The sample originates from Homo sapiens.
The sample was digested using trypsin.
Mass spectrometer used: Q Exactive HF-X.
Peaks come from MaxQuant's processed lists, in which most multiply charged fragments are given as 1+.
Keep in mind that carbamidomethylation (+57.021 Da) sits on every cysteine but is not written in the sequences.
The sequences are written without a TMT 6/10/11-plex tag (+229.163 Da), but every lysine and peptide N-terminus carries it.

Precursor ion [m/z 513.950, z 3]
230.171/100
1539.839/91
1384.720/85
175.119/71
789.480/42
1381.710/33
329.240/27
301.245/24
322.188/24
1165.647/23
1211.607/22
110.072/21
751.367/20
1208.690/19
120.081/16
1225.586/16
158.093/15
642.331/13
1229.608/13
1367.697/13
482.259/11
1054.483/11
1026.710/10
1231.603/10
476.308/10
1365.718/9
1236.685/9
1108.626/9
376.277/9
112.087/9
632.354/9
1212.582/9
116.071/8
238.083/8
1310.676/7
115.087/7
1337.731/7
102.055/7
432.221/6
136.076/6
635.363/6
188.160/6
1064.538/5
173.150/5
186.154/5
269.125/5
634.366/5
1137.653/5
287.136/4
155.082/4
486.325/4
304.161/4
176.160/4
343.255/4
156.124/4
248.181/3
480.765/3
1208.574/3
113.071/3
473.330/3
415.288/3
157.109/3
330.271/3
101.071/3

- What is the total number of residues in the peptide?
  Residues: 9.

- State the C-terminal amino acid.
  Arginine [R].

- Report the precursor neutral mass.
  M = (m/z − 1.00728) × 3 = 1538.828 Da.

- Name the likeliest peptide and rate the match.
  VFCDKGAER
Match probability: 99%

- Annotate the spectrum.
  102.06 [immonium E]; 112.09 [immonium R-NH3]; 120.08 [immonium F]; 157.11 [y1-H2O]; 158.09 [y1-NH3]; 175.12 [y1]; 230.17 [whole tag]; 287.14 [y2-NH3]; 301.25 [a1]; 304.16 [y2]; 329.24 [b1]; 432.22 [y4]; 476.31 [b2]; 486.33 [int KGA]; 751.37 [b4]; 789.48 [y5]; 1064.54 [y7]; 1108.63 [b5]; 1137.65 [a6]; 1165.65 [b6]; 1208.69 [a7]; 1211.61 [y8]; 1236.69 [b7]; 1337.73 [a8]; 1365.72 [b8]; 1539.84 [prec]

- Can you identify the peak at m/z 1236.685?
  The ion observed at m/z 1236.685 is b7. It represents the first 7 residues (VFCDKGA), charge 1+.